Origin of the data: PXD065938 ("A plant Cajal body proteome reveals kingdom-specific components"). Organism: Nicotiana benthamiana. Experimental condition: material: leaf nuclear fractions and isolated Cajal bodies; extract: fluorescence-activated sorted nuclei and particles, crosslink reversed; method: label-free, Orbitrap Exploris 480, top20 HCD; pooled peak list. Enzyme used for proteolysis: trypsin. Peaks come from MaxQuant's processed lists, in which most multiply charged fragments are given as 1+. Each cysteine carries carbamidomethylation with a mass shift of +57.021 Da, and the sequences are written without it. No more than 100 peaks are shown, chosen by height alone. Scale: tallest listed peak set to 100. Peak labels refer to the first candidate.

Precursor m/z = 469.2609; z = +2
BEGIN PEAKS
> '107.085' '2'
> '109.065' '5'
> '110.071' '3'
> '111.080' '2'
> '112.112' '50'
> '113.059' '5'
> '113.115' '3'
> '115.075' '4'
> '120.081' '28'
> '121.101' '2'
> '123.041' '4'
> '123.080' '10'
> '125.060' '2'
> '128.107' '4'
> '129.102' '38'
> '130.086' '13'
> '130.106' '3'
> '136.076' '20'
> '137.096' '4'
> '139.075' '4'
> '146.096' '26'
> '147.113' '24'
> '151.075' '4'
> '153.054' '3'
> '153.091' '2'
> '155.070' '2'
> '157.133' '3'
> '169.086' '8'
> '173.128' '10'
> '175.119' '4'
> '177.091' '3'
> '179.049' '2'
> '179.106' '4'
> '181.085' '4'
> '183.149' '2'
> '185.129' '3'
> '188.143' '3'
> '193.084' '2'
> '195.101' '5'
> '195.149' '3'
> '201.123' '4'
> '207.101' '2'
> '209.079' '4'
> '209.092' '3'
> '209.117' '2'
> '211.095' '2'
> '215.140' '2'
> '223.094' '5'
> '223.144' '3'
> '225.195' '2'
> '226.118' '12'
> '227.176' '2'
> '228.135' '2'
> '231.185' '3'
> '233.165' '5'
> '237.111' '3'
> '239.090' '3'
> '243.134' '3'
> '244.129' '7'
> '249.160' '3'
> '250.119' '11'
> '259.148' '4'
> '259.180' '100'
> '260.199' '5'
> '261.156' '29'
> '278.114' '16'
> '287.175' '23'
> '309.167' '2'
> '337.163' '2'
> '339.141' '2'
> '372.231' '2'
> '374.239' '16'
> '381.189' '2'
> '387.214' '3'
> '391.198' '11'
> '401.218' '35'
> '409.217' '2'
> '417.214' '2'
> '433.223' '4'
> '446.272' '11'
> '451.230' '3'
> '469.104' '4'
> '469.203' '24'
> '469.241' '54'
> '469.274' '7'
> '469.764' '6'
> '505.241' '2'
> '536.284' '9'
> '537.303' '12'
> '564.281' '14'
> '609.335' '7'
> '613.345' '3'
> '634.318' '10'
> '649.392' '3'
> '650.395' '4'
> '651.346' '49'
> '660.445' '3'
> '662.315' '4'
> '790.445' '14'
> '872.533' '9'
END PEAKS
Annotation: 147.113 (y1); 260.199 (y2); 374.239 (y3); 537.303 (y4); 401.218 (b4); 564.281 (b5); 129.102 (y1-H2O); 130.086 (y1-NH3); 536.284 (a5); 120.081 (imm F); 136.076 (imm Y); 130.106 (y1-H2O iso1)
Proposed peptide: VPFGYNLK
ID confidence: tentative
Not ruled out: none found